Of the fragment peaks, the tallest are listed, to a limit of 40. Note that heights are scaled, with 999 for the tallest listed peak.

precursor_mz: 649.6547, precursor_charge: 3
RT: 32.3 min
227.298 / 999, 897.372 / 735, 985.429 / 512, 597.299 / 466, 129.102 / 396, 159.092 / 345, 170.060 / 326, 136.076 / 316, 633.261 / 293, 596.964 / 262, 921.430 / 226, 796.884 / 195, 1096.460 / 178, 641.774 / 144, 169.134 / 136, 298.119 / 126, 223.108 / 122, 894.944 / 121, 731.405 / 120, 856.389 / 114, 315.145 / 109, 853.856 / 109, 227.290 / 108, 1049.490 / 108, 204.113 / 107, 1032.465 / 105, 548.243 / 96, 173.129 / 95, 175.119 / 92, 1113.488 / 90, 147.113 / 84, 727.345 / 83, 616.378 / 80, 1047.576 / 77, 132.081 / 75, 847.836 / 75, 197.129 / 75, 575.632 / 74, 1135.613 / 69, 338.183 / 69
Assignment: GTPVAQM[Oxidation]TEDAVDAERLK
Match probability: 90%
Formula: C80H135N23O31S | Theoretical neutral mass: 1945.9415 Da | Precursor mass error: +0.4 ppm | Explained intensity: 22% | From protein: Complement C3 (C3, P01024) | Protein positions: 984-1001 | Neutral mass: 1945.942 Da
Peak assignments: 129.102 [y1-H2O] | 147.113 [y1] | 596.964 [y16^3+] | 597.299 [y16^3+ isotope] | 616.378 [y5] | 731.405 [y6] | 796.884 [y14^2+] | 894.944 [y16^2+]

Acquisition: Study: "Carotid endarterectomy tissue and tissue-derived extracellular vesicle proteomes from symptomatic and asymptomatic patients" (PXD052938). The biological material was derived from Homo sapiens. Digestion protease: trypsin. Instrument and fragmentation method: Orbitrap Exploris 480, HCD.